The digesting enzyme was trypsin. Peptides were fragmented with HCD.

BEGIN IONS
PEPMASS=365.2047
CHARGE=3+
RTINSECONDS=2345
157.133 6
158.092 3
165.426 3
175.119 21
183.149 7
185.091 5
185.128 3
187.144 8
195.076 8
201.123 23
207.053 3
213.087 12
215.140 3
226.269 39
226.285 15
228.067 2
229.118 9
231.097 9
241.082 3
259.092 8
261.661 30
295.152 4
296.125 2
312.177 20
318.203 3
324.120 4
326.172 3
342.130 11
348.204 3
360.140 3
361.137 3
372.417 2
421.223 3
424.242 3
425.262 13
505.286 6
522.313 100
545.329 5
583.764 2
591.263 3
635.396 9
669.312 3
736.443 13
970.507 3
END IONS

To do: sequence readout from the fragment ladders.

At charge 3+, a precursor m/z of 365.2047 gives a neutral mass of 1092.592 Da.

The y series is read from the C-terminus and starts from water plus a proton (19.018):
y1 175.119: +156.101 = R
y2 312.177: +137.058 = H
y3 425.262: +113.085 = L/I
y4 522.313: +97.051 = P
y5 635.396: +113.083 = L/I
y6 736.443: +101.047 = T
The whole peptide (MH+) lies 357.16 above the last y ion, matching a gap, not read here

The steps fix [357.16]TLPLHR, where a mass stands for residues that they leave open. L = Leu or Ile.

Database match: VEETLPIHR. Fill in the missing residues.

VEE accounts for the 357.16 gap (calc. 357.154).
Peptide mass: 1092.593 Da (calculated).

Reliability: high, 99%
Annotation: 158.092 y1-NH3+, 175.119 y1+, 187.144 internal TL-CO, 201.123 a2+, 213.087 internal ET-H2O, 215.140 internal TL, 229.118 b2+, 231.097 internal ET, 241.082 internal EE-H2O, 259.092 internal EE, 261.661 y4++, 295.152 y2-NH3+, 312.177 y2+, 318.203 y5++, 342.130 internal EET-H2O, 348.204 internal PIH, 360.140 internal EET, 424.242 y7-H2O++, 425.262 y3+, 505.286 y4-NH3+, 522.313 y4+, 635.396 y5+, 736.443 y6+